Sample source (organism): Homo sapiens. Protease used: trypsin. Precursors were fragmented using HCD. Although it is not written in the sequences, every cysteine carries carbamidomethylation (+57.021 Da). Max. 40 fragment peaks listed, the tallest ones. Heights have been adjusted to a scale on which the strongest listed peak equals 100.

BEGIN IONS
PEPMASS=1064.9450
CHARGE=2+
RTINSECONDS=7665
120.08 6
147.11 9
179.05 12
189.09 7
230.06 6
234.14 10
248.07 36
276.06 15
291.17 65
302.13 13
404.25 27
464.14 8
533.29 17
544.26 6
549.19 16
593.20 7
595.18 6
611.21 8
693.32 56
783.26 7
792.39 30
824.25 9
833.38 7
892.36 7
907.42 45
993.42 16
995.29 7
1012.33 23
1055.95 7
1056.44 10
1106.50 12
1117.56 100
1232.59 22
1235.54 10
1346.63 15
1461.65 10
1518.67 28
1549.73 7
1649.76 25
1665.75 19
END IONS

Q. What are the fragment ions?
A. 147.11 (y1), 234.14 (y2), 291.17 (y3), 404.25 (y4), 533.29 (y5), 693.32 (y6), 792.39 (y7), 907.42 (y8), 1117.56 (y10), 1232.59 (y11), 1346.63 (y12), 1461.65 (y13), 1518.67 (y14), 1665.75 (y15), 833.38 (y15 2+), 189.09 (b2), 464.14 (b4), 611.21 (b5), 783.26 (b7), 1012.33 (b9), 593.20 (b5-H2O), 1055.95 (prec-H2O 2+), 1056.44 (prec-NH3 2+), 248.07 (int(N[Deamidated]C-CO)), 276.06 (int(N[Deamidated]C)), 120.08 (immonium F)

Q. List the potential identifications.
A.
1. STN[Deamidated]CFGDNDPIDVCEIGSK 99%

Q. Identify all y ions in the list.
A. y1, y2, y3, y4, y5, y6, y7, y8, y10, y11, y12, y13, y14 and y15.

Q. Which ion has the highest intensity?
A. Ion: y10. m/z: 1117.56. Corresponds to the last 10 residues (PIDVCEIGSK), charge 1+.

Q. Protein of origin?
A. Inorganic pyrophosphatase 2, mitochondrial (PPA2, Q9H2U2), residues 158 to 176.

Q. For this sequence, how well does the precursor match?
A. m/z calculated: 1064.9435. Resulting error: +1.4 ppm.